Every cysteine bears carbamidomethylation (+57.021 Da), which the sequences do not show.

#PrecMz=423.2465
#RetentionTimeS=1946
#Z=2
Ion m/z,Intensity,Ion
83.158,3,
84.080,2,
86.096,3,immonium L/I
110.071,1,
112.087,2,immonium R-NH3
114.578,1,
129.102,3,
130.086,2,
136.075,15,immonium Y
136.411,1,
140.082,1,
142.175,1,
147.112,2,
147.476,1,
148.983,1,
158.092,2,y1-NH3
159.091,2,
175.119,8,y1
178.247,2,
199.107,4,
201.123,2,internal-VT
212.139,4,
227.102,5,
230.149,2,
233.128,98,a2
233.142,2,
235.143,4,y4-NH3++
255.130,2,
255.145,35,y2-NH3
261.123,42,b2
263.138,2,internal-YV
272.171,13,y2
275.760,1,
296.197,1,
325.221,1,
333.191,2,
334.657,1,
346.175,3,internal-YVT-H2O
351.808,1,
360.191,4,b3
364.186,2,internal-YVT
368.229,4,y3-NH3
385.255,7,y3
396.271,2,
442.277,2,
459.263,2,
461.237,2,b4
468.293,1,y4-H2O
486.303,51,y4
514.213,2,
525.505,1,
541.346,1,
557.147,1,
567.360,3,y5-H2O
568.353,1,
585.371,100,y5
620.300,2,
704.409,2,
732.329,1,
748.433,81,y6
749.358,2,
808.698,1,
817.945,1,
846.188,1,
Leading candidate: PYVTLPR [0.99]
Formula: C40H64N10O10
Monoisotopic mass: 844.4807 Da
Backbone bonds with an ion: 6 of 6
Order taken from the database: none

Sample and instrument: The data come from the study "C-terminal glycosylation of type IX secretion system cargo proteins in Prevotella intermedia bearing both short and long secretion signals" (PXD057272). The analysed material came from Prevotella intermedia ATCC 25611 = DSM 20706. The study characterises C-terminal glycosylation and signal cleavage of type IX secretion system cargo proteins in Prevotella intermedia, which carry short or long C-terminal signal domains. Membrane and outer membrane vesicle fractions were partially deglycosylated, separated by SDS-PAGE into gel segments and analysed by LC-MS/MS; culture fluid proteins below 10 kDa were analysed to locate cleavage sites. Experimental condition: strain: ATCC 25611; medium: brain-heart infusion and tryptic soy broth with hemin, vitamin K and cysteine; time: 24 h growth. Digestion protease: trypsin. MS instrument: Orbitrap Fusion Lumos | fragmentation: HCD.